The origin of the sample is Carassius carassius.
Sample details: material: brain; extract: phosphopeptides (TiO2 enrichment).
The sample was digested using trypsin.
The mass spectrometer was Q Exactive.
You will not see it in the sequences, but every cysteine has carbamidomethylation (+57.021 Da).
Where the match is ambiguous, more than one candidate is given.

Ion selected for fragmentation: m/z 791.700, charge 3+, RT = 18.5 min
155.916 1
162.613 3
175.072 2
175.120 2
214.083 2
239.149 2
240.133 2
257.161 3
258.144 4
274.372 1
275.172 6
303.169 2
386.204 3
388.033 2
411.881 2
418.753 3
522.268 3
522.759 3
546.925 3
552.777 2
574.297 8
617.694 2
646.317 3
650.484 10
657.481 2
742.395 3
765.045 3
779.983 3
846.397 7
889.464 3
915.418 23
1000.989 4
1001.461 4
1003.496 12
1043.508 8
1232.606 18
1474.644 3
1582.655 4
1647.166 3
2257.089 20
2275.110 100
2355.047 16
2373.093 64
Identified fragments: 275.172 = y2 | 646.317 = y5 | 846.397 = y7 | 175.072 = b2 | 574.297 = b6 | 889.464 = b9 | 1003.496 = b10 | 552.777 = b11(2+) | 1232.606 = b12 | 257.161 = y2-H2O | 258.144 = y2-NH3 | 386.204 = y3-H2O | 915.418 = y8-H3PO4 | 1043.508 = y9-H3PO4 | 214.083 = b3-H2O | 2373.093 = p
Top hit: SSGVSRPAFNTQKS[Phospho]AENQEQK, 0.99
Calculated mass: 2372.0758 Da; Share of listed intensity explained: 45%; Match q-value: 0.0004; Residues the ladder does not order: G3-R6, P7-F9, K13-S14, A15-E16, N17-E19, Q20-K21